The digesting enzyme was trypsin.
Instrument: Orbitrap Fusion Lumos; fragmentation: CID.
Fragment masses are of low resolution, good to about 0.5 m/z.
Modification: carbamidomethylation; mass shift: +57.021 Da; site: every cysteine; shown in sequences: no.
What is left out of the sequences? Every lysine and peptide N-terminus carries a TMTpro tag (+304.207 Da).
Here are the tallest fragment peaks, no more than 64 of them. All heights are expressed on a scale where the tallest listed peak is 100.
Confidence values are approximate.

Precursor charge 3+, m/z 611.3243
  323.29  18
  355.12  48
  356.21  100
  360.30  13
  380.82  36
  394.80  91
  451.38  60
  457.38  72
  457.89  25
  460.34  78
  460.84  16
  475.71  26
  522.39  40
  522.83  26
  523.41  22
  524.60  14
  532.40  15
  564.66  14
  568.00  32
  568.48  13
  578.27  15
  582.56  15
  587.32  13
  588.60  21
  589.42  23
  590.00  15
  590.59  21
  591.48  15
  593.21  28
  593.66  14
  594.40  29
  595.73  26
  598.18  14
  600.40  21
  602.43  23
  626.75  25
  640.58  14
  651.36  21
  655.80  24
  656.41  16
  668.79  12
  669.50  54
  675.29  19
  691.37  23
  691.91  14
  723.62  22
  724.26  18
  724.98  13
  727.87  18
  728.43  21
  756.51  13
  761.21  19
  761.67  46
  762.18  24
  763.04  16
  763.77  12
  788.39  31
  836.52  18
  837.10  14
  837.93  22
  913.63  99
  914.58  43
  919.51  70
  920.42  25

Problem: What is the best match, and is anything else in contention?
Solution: {"WCHMPFFAK": "firm"}

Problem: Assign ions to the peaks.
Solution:
b3^2 or y7^3: 394.80
y1: 451.38
y5^2: 457.38
b4^2: 460.34
y2: 522.39
y6^2: 522.83
b6^2: 582.56
b2: 651.36
b7^2: 655.80
y3: 669.50
b8^2: 691.37
b3: 788.39
y5: 913.63
y5+i: 914.58
b4: 919.51
b4+i: 920.42

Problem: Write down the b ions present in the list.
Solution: b2, b3, b4, b6, b7 and b8.

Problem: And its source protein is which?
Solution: RNA polymerase-associated protein RTF1 homolog (RTF1, Q92541), residues 372 to 380.

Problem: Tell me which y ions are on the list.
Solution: y1, y2, y3, y5 and y6.

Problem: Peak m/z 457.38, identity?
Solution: The m/z 457.38 peak is y5^2, meaning the last 5 residues (PFFAK), charge 2+.